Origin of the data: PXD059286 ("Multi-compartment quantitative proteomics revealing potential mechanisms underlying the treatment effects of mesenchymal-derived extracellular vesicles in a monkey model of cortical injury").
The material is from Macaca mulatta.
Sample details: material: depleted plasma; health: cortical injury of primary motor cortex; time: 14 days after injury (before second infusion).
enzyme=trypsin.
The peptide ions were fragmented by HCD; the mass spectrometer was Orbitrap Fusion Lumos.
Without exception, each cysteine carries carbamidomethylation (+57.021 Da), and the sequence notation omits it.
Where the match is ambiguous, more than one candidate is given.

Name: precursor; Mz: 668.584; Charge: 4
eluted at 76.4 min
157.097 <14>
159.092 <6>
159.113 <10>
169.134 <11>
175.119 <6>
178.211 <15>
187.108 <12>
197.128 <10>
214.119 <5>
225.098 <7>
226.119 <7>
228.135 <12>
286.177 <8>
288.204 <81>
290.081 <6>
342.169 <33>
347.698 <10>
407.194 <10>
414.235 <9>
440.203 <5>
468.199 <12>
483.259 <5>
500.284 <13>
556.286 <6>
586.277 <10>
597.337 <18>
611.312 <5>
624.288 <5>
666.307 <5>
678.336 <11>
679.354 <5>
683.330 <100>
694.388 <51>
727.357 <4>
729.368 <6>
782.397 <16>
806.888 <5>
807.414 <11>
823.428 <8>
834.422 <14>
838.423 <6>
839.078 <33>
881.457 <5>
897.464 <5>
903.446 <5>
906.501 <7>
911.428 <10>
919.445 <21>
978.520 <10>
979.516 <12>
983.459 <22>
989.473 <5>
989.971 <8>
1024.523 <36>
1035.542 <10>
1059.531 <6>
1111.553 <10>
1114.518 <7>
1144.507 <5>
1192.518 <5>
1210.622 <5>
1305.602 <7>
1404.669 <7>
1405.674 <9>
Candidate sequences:
1) GVGWSHPLPQCEIVKCEPPPDIR (confident, 99%)
Modified residues: only the fixed ones
Formula: C118H183N33O34S2
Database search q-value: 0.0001
Observed mass: 2670.307 Da
Residues the ladder does not order: G1-V2, W4-H6, P7-L8, P9-Q10, C11-I13, P20-D21
Identified fragments:
y1 175.119
y2 288.204
y4 500.284
y5 597.337
y6 694.388
y6^2 347.698
y7 823.428
y8 983.459
y9 1111.553
y9^2 556.286
y10 1210.622
y13^2 806.888
y15^2 919.445
y17^2 1024.523
y21^3 839.078
b2 157.097
b3 214.119
b6 624.288
b8 834.422
b10 1059.531
b17^2 989.473
y4-NH3 483.259
int(SH) 225.098
int(PQ) 226.119
int(CE) 290.081
int(PPPD) 407.194
int(GWSH) 468.199
immonium W 159.092
b17^2 M+1 989.971